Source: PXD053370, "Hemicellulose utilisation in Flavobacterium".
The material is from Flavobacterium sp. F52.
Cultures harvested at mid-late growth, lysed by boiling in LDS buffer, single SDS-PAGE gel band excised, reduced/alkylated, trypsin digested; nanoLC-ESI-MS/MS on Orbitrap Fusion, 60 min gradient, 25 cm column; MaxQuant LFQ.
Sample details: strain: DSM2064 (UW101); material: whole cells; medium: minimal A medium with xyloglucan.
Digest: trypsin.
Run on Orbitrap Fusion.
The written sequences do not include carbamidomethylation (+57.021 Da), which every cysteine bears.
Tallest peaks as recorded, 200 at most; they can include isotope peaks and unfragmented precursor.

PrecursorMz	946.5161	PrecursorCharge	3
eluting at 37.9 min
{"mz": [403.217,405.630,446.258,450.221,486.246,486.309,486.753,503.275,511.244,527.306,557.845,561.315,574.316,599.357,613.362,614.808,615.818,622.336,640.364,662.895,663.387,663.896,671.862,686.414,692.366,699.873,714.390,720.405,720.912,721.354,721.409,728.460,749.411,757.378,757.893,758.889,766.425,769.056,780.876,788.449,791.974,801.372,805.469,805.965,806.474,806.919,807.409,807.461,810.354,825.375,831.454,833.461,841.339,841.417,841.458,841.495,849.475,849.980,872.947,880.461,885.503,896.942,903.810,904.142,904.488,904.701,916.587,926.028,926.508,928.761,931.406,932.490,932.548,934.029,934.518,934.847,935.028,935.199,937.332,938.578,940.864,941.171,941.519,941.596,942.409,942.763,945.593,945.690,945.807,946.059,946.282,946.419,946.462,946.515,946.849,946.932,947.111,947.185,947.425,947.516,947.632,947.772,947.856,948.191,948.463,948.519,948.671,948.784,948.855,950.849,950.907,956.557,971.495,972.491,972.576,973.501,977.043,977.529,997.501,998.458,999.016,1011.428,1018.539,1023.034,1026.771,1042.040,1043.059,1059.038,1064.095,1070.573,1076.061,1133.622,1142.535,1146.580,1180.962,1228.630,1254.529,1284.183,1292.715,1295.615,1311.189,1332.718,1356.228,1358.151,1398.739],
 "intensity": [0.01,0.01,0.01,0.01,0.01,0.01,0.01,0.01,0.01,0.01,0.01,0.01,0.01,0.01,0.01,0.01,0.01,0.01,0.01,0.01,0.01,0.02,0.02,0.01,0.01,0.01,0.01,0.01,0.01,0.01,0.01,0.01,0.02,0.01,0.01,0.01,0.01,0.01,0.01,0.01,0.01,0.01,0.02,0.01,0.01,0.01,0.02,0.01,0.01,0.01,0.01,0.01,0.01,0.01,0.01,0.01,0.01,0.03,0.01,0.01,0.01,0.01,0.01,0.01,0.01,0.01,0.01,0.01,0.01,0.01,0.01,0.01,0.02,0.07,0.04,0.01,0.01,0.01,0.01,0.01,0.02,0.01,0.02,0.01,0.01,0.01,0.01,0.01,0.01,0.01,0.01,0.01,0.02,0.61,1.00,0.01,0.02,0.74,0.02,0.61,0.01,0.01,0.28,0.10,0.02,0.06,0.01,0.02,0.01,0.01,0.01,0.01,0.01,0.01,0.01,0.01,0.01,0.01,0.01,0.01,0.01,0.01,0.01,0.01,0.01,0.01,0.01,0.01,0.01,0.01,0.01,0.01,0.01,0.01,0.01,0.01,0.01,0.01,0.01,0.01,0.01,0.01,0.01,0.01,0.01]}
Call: KKVESIAEVLQVN(+0.98)GISAVPYHAGLDAK
Estimated probability: 90%
Formula: C127H209N33O40
Calculated monoisotopic mass: 2836.5335 Da
Matched intensity: 70%
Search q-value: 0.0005
Neutral mass: 2836.526 Da
Ion assignments: 946.849 is prec 3+ iso1, 947.185 is prec 3+ iso2, 946.515 is prec 3+, 947.516 is prec 3+ iso3, 934.029 is b18 2+, 805.469 is b15 2+, 971.495 is y9, 972.491 is y9 iso1, 486.246 is y9 2+, 699.873 is y14 2+, 574.316 is y6, 757.378 is y15 2+, 806.919 is y16 2+, 446.258 is y4, 614.808 is y12 2+, 662.895 is b12 2+, 613.362 is b11 2+, 885.503 is b8, 503.275 is y5, 720.405 is b13 2+, 1070.573 is y10, 977.043 is y19 2+, 1133.622 is y22 2+, 1398.739 is y14, 805.965 is b15 2+ iso1, 973.501 is y9 iso2, 1064.095 is b20 2+, 1228.630 is y12